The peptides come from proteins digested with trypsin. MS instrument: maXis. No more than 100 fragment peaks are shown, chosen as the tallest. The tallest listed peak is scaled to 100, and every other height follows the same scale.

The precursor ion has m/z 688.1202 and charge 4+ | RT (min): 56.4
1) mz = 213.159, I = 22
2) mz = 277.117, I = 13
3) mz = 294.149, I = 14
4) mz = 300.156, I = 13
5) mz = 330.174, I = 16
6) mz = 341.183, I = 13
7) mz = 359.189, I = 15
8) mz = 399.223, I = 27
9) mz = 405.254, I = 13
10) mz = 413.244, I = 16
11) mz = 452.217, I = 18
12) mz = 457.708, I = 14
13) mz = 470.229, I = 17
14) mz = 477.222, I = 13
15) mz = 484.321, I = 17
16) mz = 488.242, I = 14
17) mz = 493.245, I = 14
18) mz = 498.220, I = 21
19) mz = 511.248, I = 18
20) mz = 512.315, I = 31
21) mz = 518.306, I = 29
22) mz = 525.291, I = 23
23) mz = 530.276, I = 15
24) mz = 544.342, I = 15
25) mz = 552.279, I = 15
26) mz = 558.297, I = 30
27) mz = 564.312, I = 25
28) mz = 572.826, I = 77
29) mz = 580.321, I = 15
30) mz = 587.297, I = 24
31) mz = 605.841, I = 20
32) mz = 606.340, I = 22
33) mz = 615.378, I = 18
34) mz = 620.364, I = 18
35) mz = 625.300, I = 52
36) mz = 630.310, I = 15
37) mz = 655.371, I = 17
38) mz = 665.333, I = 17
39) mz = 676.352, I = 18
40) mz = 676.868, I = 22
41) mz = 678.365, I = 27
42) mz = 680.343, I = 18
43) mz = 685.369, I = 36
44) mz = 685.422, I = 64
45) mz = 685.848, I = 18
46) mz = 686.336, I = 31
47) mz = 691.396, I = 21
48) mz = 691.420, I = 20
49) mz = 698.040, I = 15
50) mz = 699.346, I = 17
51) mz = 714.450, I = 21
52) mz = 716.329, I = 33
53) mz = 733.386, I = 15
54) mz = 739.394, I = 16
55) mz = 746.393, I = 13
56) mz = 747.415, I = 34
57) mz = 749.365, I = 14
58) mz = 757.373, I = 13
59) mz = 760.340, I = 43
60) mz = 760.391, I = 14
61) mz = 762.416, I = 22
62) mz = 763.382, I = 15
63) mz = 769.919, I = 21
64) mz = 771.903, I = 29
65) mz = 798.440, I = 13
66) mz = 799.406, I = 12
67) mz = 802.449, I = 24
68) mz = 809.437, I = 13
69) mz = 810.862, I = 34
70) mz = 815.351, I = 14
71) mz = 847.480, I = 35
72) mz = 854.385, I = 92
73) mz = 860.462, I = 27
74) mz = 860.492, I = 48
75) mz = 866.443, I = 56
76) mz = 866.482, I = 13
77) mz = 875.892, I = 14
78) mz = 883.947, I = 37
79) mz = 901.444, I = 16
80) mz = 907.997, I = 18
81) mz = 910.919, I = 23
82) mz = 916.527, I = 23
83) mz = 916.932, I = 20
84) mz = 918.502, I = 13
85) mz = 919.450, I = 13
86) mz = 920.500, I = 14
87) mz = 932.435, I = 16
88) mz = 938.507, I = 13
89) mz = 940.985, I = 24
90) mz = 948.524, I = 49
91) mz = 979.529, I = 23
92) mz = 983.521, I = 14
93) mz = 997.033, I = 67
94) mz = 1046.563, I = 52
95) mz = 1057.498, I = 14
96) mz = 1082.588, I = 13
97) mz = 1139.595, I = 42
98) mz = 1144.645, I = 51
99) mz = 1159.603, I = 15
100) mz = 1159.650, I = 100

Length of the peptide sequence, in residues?
Residues: 26.

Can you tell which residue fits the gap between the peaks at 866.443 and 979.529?
The gap comes to 113.086. The residue that fits is leucine or isoleucine (L/I), residue mass 113.084.

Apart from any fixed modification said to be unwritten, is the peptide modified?
Yes, the peptide is modified: oxidation on M25.

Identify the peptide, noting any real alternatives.
VASTIDAVLLSHPDTLHIGALPYAM(ox)K
Assignment confidence: very strong

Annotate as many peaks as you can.
y2-NH3 (277.117), y2 (294.149), int(IDA) (300.156), b4-H2O (341.183), b4 (359.189), int(IDAV) (399.223), b6 (587.297), y5 (625.300), y19 3+ (698.040), b8-H2O (739.394), y14-NH3 2+ (763.382), y14 2+ (771.903), y8-CH4SO (802.449), y24 3+ (860.462), y8 (866.443), y16 2+ (883.947), y9 (979.529), y18 2+ (997.033), y19 2+ (1046.563), y21 2+ (1139.595)

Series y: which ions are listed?
y2, y5, y8, y9, y14, y16, y18, y19, y21 and y24.

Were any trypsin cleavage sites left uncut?
No missed cleavages.

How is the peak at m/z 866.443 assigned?
The identity of the m/z 866.443 peak is y8: the last 8 residues (GALPYAMK), charge 1+.

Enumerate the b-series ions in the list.
b4 and b6.